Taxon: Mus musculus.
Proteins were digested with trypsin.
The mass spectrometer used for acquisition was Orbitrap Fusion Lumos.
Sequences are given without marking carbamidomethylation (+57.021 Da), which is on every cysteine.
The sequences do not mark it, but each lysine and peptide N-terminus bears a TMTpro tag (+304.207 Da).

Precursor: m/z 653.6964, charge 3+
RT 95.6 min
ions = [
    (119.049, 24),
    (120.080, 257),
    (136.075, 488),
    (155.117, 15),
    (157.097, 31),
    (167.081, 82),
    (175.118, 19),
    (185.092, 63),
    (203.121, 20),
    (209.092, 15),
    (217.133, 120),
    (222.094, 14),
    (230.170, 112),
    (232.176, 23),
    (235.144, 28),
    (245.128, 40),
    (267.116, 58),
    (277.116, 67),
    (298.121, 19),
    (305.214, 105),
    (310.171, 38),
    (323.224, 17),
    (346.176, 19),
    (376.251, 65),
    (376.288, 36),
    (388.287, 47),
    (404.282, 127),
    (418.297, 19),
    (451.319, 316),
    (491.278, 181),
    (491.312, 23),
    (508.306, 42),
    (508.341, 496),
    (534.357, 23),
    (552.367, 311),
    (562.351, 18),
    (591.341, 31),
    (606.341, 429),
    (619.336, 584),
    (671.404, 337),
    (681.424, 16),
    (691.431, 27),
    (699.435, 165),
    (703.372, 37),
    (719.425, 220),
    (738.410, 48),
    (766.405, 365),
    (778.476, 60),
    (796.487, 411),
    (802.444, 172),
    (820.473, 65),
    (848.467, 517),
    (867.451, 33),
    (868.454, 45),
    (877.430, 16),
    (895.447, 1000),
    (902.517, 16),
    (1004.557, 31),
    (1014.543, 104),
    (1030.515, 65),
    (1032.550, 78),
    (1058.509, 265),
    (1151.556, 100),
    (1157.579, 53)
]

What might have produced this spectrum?
VSDIEPSMPFTK (0.99)

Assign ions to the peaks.
120.080 imm(F), 305.214 tag ion, 346.176 int PFT, 376.288 a1, 404.282 b1, 451.319 y1, 491.312 b2, 534.357 y2-H2O, 552.367 y2, 606.341 b3, 681.424 y3-H2O, 691.431 a4, 699.435 y3, 719.425 b4, 778.476 y4-H2O, 796.487 y4, 820.473 a5, 848.467 b5, 1004.557 a7, 1032.550 b7
Probable co-eluting peptide: ADQFEYVMYGK [z=3] - 491.278 b2, 508.341 y2, 619.336 b3, 671.404 y3, 766.405 b4, 802.444 y4, 895.447 b5, 1058.509 b6, 1157.579 b7